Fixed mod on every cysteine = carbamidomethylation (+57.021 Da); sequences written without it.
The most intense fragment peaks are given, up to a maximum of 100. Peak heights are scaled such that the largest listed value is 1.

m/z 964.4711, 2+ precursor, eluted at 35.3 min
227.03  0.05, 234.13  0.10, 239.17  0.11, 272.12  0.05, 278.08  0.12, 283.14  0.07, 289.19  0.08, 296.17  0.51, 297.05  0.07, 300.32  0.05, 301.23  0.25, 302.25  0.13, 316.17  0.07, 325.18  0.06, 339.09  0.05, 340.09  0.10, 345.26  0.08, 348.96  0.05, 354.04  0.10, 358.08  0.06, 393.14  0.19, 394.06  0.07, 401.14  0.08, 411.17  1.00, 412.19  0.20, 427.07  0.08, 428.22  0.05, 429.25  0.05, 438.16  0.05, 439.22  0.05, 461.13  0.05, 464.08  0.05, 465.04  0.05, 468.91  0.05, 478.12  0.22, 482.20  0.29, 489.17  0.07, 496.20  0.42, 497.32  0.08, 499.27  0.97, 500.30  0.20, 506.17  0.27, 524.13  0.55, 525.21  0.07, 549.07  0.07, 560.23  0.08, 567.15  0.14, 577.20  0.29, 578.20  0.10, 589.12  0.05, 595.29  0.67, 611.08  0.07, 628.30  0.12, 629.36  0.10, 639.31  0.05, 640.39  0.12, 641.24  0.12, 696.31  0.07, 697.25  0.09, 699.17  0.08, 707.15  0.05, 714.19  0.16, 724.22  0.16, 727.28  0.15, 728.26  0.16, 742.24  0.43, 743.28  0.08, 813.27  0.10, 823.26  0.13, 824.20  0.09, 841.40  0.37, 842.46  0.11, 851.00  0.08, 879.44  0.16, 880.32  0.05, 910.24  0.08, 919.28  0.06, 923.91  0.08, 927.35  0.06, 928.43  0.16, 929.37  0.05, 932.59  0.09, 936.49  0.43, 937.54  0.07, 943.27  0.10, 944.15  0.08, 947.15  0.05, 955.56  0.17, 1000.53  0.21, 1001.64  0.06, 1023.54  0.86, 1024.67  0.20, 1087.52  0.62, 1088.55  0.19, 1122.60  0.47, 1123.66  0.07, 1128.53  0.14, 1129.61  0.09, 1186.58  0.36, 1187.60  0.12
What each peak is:
289.19 y2
499.27 y4
628.30 y5
1000.53 y9
1087.52 y10
1186.58 y11
296.17 b3
411.17 b4
524.13 b5
595.29 b6
742.24 b7
841.40 b8
928.43 b9
272.12 y2-NH3
278.08 b3-H2O
393.14 b4-H2O
506.17 b5-H2O
577.20 b6-H2O
496.20 a5
955.56 precursor-H2O²⁺
412.19 b4+i
500.30 y4+i
525.21 b5+i
578.20 b6-H2O+i
743.28 b7+i
842.46 b8+i
929.37 b9+i
1001.64 y9+i
1088.55 y10+i
1187.60 y11+i
Assignment: GHTDIAFVSGPM[Oxidation]AEPINR
Posterior probability: 99%
Mods: oxidation on M12 | Chemical formula: C83H130N24O27S | Precursor error: +1.0 ppm | Intensity explained: 52% | Bonds covered: 10 of 17 | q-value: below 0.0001 | Source protein: Catabolite control protein A (ccpA, P25144) | Protein's organism: Bacillus subtilis | Observed mass: 1926.928 Da | Stretches of unproven order: G1-T3, G10-A13, P15-I16, N17-R18

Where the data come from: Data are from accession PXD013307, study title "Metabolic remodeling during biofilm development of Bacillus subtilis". Sample organism: Bacillus subtilis subsp. subtilis NCIB 3610 = ATCC 6051 = DSM 10. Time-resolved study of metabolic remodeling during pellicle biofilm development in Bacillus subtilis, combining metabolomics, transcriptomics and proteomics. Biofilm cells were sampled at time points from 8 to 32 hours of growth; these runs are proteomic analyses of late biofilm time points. The sample was digested using trypsin. Fragmentation method: HCD. MS2 resolution: low (0.5 m/z tolerance).